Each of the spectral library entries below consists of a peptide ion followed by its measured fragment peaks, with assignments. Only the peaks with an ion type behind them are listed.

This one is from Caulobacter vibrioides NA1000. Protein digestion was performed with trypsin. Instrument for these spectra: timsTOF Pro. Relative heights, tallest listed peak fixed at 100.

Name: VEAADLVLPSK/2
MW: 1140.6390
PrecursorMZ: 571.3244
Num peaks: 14
229.117 20 b2
300.155 11 b3
331.196 52 y3
387.150 7 internal-EAAD
444.283 38 y4
486.224 12 b5
543.352 14 y5
581.294 9 b6-H2O
599.304 15 b6
656.437 15 y6
771.456 36 y7
842.494 55 y8
913.533 100 y9
1042.573 15 y10
Estimated probability: 99%

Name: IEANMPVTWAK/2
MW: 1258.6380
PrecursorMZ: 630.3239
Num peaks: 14
215.141 5 a2
243.135 17 b2
314.166 4 b3
428.216 4 b4
446.168 3 internal-EANM
505.274 10 y4
559.260 6 b5
564.787 7 y10-H2O(2+)
604.343 8 y5
701.399 100 y6
832.436 7 y7
946.479 34 y8
1017.506 20 y9
1146.565 11 y10
Estimated probability: 99%

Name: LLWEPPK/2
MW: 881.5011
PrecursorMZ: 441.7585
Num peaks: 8
244.164 24 y2
288.134 4 internal-WE-CO
316.130 8 internal-WE
341.218 100 y3
452.247 11 y4-H2O
470.266 3 y4
656.338 45 y5
769.425 16 y6
Estimated probability: 99%

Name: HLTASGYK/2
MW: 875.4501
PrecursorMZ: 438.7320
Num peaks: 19
223.153 20 a2
251.149 32 b2
310.176 12 y2
352.196 3 b3
361.201 21 y7-H2O(2+)
367.197 4 y3
423.233 7 b4
454.228 20 y4
492.254 11 b5-H2O
510.268 6 b5
525.267 20 y5
549.276 35 b6-H2O
567.290 36 b6
608.306 12 y6-H2O
626.311 100 y6
712.336 5 b7-H2O
721.397 3 y7-H2O
739.400 50 y7
876.460 50 p
Estimated probability: 99%